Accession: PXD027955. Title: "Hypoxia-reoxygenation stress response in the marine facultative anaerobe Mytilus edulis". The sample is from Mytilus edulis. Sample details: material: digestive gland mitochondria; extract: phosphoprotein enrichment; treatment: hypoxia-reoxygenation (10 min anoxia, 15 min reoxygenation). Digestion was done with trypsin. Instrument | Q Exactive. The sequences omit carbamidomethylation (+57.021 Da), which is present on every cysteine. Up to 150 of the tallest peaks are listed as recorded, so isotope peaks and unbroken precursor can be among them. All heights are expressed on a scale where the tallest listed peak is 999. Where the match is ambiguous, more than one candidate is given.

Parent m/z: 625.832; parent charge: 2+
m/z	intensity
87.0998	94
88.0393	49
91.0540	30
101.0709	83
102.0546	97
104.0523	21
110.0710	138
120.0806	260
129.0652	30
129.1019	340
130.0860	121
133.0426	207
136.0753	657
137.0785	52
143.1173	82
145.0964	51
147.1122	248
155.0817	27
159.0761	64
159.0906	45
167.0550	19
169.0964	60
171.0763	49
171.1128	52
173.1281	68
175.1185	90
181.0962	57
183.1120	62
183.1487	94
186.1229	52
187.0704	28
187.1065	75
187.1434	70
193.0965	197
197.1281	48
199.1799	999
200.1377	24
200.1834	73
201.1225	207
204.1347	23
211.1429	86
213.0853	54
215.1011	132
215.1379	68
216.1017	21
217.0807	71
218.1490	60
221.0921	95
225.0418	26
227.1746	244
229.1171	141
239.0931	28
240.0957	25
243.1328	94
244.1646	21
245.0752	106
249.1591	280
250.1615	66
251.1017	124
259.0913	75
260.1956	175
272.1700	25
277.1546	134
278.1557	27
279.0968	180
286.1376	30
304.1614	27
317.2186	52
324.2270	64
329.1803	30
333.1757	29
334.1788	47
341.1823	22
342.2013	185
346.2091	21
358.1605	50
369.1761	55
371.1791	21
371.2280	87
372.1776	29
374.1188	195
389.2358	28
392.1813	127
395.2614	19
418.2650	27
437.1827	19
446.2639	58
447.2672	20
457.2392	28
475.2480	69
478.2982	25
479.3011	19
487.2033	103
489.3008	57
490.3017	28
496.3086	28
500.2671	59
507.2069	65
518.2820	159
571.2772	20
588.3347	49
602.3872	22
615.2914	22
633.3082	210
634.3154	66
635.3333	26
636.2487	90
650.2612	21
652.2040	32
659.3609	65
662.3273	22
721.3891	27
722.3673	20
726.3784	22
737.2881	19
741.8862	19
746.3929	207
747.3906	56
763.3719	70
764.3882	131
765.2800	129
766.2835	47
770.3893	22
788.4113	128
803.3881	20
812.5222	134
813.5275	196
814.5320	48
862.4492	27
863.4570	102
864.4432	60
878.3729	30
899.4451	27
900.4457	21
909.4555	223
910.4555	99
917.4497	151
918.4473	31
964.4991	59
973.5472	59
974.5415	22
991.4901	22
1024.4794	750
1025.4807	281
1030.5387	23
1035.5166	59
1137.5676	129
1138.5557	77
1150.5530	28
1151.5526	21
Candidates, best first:
1) IIDYIDEEIK (prob. 99%)
PTMs: none
Calculated monoisotopic mass: 1249.6442 Da
Share of listed intensity explained: 46%
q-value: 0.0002
From protein: GDAP1 (MEDL_19872, A0A8S3REU8)
Species: Mytilus edulis
Observed mass: 1249.649 Da
Order taken from the database: none
Assignments:
88.04,D immonium
102.05,E immonium
129.10,y1-H2O
130.09,y1-NH3
136.08,Y immonium
137.08,Y immonium isotope
147.11,y1
199.18,a2
200.18,a2 isotope
227.17,b2
260.20,y2
342.20,b3
358.16,int. IDE
371.23,y3-H2O
372.18,int. EEI
374.12,int. DEE
389.24,y3
392.18,int. IDY
487.20,int. IDEE
500.27,y4-H2O
507.21,int. DYID
518.28,y4
615.29,y5-H2O
633.31,y5
634.32,y5 isotope
746.39,y6
747.39,y6 isotope
909.46,y7
910.46,y7 isotope
1024.48,y8
1025.48,y8 isotope
1137.57,y9